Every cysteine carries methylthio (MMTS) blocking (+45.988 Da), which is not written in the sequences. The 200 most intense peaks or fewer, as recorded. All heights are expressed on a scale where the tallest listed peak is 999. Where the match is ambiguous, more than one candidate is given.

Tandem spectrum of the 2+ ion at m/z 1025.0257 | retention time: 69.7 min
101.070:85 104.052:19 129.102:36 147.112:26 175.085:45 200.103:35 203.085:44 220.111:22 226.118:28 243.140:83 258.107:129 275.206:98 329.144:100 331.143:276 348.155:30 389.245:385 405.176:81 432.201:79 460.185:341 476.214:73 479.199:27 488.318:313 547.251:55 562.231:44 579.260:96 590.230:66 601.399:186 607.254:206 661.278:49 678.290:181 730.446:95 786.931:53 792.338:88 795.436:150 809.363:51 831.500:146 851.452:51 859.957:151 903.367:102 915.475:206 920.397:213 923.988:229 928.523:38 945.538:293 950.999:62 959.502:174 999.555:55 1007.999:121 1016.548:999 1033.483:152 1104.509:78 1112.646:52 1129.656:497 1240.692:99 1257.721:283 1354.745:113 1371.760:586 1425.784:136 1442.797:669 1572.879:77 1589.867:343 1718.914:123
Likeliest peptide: MAQEFANQLANTEIVNKK (99%)
Modifications: none | Elemental formula: C88H145N25O29S | Theoretical neutral mass: 2048.0361 Da | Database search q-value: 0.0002 | Neutral mass: 2048.037 Da | Stretches of unproven order: none
Identified fragments:
101.07,imm Q
104.05,imm M
129.10,y1-H2O
147.11,y1
200.10,int AQ
203.09,b2
258.11,int QE
275.21,y2
329.14,int AQE
331.14,b3
348.16,int EFA
389.25,y3
405.18,int QEF
460.19,b4
476.21,int AQEF
488.32,y4
579.26,a5
590.23,b5-NH3
601.40,y5
607.25,b5
678.29,b6
730.45,y6
786.93,y14-NH3^2
792.34,b7
795.44,y14^2
831.50,y7
851.45,y15-NH3^2
859.96,y15^2
903.37,b8-NH3
915.48,y16-NH3^2
920.40,b8
923.99,y16^2
928.52,y8-NH3
945.54,y8
951.00,y17-NH3^2
959.50,y17^2
999.56,y9-NH3
1033.48,b9
1104.51,b10
1112.65,y10-NH3
1129.66,y10
1240.69,y11-NH3
1257.72,y11
1354.75,y12-NH3
1371.76,y12
1425.78,y13-NH3
1442.80,y13
1589.87,y14
1718.91,y15

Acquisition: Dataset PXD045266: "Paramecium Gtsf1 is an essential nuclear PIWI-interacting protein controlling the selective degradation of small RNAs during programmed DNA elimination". Sample origin: Paramecium triaurelia. Experimental condition: strain: 51; material: whole cells; time: about 1.5 h before onset of autogamy; extract: anti-FLAG immunoprecipitation. Proteolytic enzyme: trypsin. MS/MS acquired on LTQ Orbitrap Elite.